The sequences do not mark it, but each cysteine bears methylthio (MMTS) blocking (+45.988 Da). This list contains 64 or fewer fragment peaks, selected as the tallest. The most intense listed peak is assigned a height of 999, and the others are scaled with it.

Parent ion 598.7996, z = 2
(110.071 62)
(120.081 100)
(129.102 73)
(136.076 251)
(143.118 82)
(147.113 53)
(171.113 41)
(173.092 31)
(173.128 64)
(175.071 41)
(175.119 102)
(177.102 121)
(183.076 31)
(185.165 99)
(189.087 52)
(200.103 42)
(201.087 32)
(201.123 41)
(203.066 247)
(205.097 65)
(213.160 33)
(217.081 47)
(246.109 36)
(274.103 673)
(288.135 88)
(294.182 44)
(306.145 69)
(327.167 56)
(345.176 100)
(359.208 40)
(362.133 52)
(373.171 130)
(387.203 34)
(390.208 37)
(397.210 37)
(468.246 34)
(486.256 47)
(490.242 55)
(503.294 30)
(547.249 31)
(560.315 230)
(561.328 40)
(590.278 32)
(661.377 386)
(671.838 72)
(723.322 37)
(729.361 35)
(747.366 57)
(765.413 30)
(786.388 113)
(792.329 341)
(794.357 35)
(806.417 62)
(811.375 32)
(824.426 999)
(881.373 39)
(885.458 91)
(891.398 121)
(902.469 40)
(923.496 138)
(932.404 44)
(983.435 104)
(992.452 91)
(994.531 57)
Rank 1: SDAVYTGLNTR (99%)
Modified residues: none | Explained intensity: 50% | Cleavages seen: 7 of 10 | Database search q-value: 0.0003 | Source protein: High affinity immunoglobulin epsilon receptor subunit gamma (Fcer1g, P20411) | Position in protein: 61-71 | Precursor neutral mass: 1195.585 Da
Peak annotations:
y1: 175.119
y3: 390.208
y4: 503.294
y5: 560.315
y7: 824.426
y8: 923.496
y9: 994.531
b2: 203.066
b3: 274.103
b4: 373.171
y7-H2O: 806.417
a2: 175.071
a3: 246.109
a4: 345.176
int(AV-CO): 143.118
int(AV): 171.113
imm(Y): 136.076
Likely interfering peptide: GFTVMNENER [z=2] - b2 205.097, b3 306.145, y4 547.249, y6 792.329, y7 891.398, y8 992.452

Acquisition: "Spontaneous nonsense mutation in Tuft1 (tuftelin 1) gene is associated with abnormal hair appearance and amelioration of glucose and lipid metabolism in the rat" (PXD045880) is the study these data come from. Material from Rattus norvegicus was analysed. Sample details: strain: BXH6 recombinant inbred; material: liver; genotype: wild type. The peptides result from digestion with trypsin. Instrument: Orbitrap Exploris 480 (fragmentation by HCD).